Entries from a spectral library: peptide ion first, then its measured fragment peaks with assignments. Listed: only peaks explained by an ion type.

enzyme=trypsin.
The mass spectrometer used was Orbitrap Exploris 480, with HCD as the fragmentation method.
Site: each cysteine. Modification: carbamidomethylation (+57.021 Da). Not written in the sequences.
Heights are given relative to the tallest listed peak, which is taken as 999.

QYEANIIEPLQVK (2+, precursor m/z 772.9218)
'102.055': 341 <E immonium>
'129.102': 317 <y1-H2O>
'147.113': 201 <y1>
'186.087': 151 <int AN>
'201.085': 172 <int EA>
'264.134': 452 <a2>
'275.102': 162 <b2-NH3>
'339.204': 202 <int PLQ>
'374.241': 343 <y3>
'404.144': 409 <b3-NH3>
'584.376': 999 <y5>
'589.231': 244 <b5-NH3>
'695.407': 185 <y6-H2O>
'702.306': 218 <b6-NH3>
'713.416': 445 <y6>
'763.915': 823 <parent-H2O 2+>
'826.502': 975 <y7>
'939.586': 301 <y8>
'1053.624': 234 <y9>
'1124.660': 175 <y10>
'1253.718': 442 <y11>
Assignment confidence: 0.99

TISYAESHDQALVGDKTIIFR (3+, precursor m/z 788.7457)
'110.071': 89 <H immonium>
'136.076': 82 <Y immonium>
'187.144': 999 <a2>
'215.139': 428 <b2>
'302.171': 84 <b3>
'649.406': 83 <y5>
'717.368': 136 <y19 3+>
'717.703': 294 <y19 3+ M+1>
'738.407': 80 <y13 2+>
'738.908': 82 <y13 2+ M+1>
'806.948': 67 <y14 2+>
'807.456': 91 <y14 2+ M+1>
'850.453': 149 <y15 2+>
'914.982': 94 <y16 2+>
'915.483': 135 <y16 2+ M+1>
'949.548': 209 <y8>
'1032.035': 71 <y18 2+>
'1032.533': 162 <y18 2+ M+1>
'1048.617': 115 <y9>
'1075.560': 415 <y19 2+>
'1203.536': 63 <b11>
Assignment confidence: 0.99

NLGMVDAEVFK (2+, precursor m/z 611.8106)
'104.053': 71 <M immonium>
'120.081': 77 <F immonium>
'129.102': 164 <y1-H2O>
'147.113': 114 <y1>
'200.139': 999 <a2>
'228.134': 388 <b2>
'285.155': 204 <b3>
'294.181': 120 <y2>
'393.250': 78 <y3>
'415.180': 53 <int VDAE>
'593.331': 98 <y5>
'708.355': 194 <y6>
'807.424': 265 <y7>
'938.464': 124 <y8>
'995.486': 784 <y9>
Assignment confidence: 0.99